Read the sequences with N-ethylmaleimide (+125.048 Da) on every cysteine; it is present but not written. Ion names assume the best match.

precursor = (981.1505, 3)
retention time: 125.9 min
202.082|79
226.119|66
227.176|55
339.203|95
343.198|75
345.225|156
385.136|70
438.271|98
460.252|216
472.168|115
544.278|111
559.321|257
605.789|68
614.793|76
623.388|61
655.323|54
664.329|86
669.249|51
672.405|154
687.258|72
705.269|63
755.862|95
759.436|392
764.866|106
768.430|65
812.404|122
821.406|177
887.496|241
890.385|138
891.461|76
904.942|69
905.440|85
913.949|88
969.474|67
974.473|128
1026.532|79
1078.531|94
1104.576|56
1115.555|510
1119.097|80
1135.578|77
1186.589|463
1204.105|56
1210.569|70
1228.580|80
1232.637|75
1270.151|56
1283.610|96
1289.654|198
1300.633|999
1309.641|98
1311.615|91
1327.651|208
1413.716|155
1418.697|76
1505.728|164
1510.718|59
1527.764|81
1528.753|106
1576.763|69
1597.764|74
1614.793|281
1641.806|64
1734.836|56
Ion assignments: 345.23 -> y3 +AVR; 460.25 -> y4 +D; 559.32 -> y5 +V; 672.41 -> y6 +I; 759.44 -> y7 +S; 887.50 -> y8 +Q; 1115.56 -> y9 +C; 1186.59 -> y10 +A; 1300.63 -> y11 +N; 1413.72 -> y12 +I; 1527.76 -> y13 +N; 1614.79 -> y14 +S; 1026.53 -> y18^2+; 1119.10 -> y20^2+ +GK; 1270.15 -> y23^2+ +SSQ; 705.27 -> b7; 890.39 -> b9 +GK; 1228.58 -> b12 +PQL; 614.79 -> b12^2+; 1327.65 -> b13 +V; 664.33 -> b13^2+; 764.87 -> b15^2+ +SN; 1641.81 -> b16 +I; 821.41 -> b16^2+; 913.95 -> b18^2+ +NA; 1283.61 -> y11-NH3; 1597.76 -> y14-NH3; 385.14 -> b4-H2O; 472.17 -> b5-H2O; 687.26 -> b7-H2O; 1210.57 -> b12-H2O; 605.79 -> b12-H2O^2+; 1309.64 -> b13-H2O; 655.32 -> b13-H2O^2+; 1510.72 -> b15-H2O; 755.86 -> b15-H2O^2+; 812.40 -> b16-H2O^2+; 904.94 -> b18-H2O^2+; 905.44 -> b18-NH3^2+; 202.08 -> SN internal; 226.12 -> PQ internal; 339.20 -> PQL internal; 438.27 -> PQLV internal
Interpretation: EGTDSSQGKPQLVSNINACQSIVDAVR
Assignment confidence: 99%
Runners-up: none
Backbone bonds with an ion: 16 of 26; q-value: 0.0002; Protein's organism: Drosophila melanogaster; Observed mass: 2940.430 Da; Residues whose order the peaks leave open: E1-D4, S5-Q7, G8-K9, P10-L12, A25-R27
Another precursor seems to contribute: IISAASEGGANVFTVSYFK, 2+, precursor 981.01. Ions: 227.18 -> b2; 544.28 -> y4; 891.46 -> y7; 1104.58 -> y9; 1232.64 -> y11; 1289.65 -> y12; 1418.70 -> y13; 1505.73 -> y14; 1576.76 -> y15; 1734.84 -> y17

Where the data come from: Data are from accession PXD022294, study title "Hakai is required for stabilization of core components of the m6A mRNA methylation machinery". Biological source: Drosophila melanogaster. Experimental condition: strain: S2R+; material: cells; silac mix: Hakai knockdown (heavy) vs lacZ control knockdown (light), forward. The proteins were cleaved with trypsin. These are HCD spectra acquired on Q Exactive Plus.